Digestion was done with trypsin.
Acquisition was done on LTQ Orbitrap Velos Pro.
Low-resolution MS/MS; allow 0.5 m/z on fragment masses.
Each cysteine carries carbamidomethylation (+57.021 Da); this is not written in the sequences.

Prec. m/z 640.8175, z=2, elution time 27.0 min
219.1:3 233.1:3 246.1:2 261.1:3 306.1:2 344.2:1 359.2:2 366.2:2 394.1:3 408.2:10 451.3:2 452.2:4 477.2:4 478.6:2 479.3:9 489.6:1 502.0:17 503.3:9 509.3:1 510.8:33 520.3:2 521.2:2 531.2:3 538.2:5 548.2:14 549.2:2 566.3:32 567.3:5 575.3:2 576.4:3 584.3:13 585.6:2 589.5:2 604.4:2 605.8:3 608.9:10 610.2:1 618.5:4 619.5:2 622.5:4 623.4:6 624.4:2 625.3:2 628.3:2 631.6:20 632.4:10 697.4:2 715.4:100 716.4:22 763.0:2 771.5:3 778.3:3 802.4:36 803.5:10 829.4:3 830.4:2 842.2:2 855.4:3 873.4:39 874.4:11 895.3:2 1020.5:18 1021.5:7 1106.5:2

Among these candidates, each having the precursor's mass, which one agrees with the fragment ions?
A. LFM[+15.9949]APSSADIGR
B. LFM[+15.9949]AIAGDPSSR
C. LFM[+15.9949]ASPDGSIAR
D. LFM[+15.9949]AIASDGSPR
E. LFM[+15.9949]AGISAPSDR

Best fit: C

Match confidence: 0.99
Interpreted peaks: 233.1 a2 | 261.1 b2 | 359.2 y3 | 408.2 b3 | 451.3 a4 | 479.3 b4 | 502.0 y10-H2O++ | 503.3 y5 | 510.8 y10++ | 538.2 a5 | 548.2 b5-H2O | 566.3 b5 | 567.3 b5 13C | 584.3 y11++ | 618.5 y6 | 619.5 y6 13C | 631.6 p-H2O++ | 715.4 y7 | 716.4 y7 13C | 778.3 b7 | 802.4 y8 | 803.5 y8 13C | 855.4 y9-H2O | 873.4 y9 | 874.4 y9 13C | 1020.5 y10 | 1021.5 y10 13C | 1106.5 b11